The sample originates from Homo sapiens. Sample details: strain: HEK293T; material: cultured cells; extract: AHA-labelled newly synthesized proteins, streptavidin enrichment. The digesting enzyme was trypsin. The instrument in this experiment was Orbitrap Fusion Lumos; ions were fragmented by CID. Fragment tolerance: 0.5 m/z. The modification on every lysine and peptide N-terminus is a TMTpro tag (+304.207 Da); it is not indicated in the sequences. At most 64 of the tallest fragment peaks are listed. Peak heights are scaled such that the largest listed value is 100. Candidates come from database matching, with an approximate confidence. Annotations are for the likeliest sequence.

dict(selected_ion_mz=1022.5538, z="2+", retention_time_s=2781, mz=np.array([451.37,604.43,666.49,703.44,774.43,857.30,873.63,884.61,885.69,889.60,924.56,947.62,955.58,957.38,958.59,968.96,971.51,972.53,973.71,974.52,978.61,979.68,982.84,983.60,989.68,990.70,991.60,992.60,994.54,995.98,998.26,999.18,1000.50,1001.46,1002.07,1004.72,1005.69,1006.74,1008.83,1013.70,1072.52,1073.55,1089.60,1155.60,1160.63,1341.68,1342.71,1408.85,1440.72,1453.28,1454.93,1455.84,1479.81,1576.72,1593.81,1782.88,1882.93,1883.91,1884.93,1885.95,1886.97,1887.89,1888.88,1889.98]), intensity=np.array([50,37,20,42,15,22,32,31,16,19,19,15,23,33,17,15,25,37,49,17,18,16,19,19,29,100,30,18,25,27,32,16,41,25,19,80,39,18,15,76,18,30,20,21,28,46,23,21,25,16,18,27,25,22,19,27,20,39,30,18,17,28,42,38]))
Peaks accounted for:
451.37: y1+ +K
666.49: y3+ +SQ
884.61: y5+ +SM
955.58: y6+ +A
1155.60: y8+ +EA
1341.68: y9+ +W
1440.72: y10+ +V
604.43: b3+ +EAV
703.44: b4+ +V
889.60: b5+ +W
1089.60: b7+ +EA
1160.63: b8+ +A
1593.81: b12+
1000.50: b6-H2O+
1576.72: b12-NH3+
1013.70: precursor-H2O++
885.69: y5+ iso1
1001.46: b6-H2O+ iso1
1342.71: y9+ iso1
Possible peptides:
* EAVVWEAASMSQK - very strong
Modifications: only the fixed ones
Theoretical neutral mass: 2043.0956 Da
Intensity explained: 32%
Protein: Nucleolar protein 6 (NOL6, Q9H6R4)
Precursor neutral mass: 2043.093 Da